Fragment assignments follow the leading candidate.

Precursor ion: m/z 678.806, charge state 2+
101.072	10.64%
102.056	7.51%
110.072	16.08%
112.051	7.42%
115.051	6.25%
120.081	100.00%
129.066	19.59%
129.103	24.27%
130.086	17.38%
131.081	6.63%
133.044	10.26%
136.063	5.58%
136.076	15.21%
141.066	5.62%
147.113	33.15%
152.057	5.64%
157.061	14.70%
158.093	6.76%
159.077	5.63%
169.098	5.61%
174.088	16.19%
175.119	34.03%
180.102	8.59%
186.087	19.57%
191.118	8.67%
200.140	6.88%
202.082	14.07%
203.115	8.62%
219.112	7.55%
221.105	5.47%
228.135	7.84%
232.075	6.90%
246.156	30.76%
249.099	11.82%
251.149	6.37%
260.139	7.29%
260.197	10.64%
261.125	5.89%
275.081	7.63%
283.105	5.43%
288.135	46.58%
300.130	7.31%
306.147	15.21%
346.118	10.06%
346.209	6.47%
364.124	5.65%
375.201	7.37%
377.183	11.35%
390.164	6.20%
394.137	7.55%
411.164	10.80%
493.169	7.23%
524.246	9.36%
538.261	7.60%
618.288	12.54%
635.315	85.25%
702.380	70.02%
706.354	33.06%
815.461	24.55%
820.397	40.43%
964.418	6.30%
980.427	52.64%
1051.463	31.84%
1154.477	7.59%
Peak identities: y1 +R (175.119) | y2 +A (246.156) | y3 +E (375.201) | y4 +Y (538.261) | y5 +P (635.315) | y6 +A (706.354) | y7 +N (820.397) | y8 +C[Carbamidomethyl] (980.427) | y9 +A (1051.463) | b2 +GT (159.077) | b3 +F (306.147) | b4 +A (377.183) | y1-NH3 (158.093) | y5-NH3 (618.288) | b2-H2O (141.066) | b3-H2O (288.135) | a2 (131.081) | int(AP) (169.098) | int(FA-CO) (191.118) | int(FA) (219.112) | int(AC[Carbamidomethyl]) (232.075) | int(PY) (261.125) | int(C[Carbamidomethyl]N) (275.081) | int(AC[Carbamidomethyl]N) (346.118) | int(PYE) (390.164) | imm(E) (102.056) | imm(F) (120.081) | imm(C(cam)) (133.044) | imm(Y) (136.076)
Peptide: GTFAC[Carbamidomethyl]NAPYEAR
Probability: 99%
Alternative assignments: none in contention
Modifications: carbamidomethylation on C5; Formula: C58H85N17O19S; Protein match: 3-hydroxyanthranilate 3,4-dioxygenase (haao-1, Q19341); Residues: 164-175; Measured neutral mass: 1355.597 Da
Apparently also in the isolation window: GAGQNIIPASTGAAK [z=2] - b2 (129.066) | y1 (147.113) | b3 (186.087) | y4 (346.209) | y8 (702.380) | y9 (815.461)

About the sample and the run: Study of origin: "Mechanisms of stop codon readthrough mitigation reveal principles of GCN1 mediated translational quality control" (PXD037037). The study's record names Caenorhabditis elegans and Homo sapiens. Peptides were produced with trypsin as the protease. Which instrument and fragmentation? Q Exactive HF and HCD.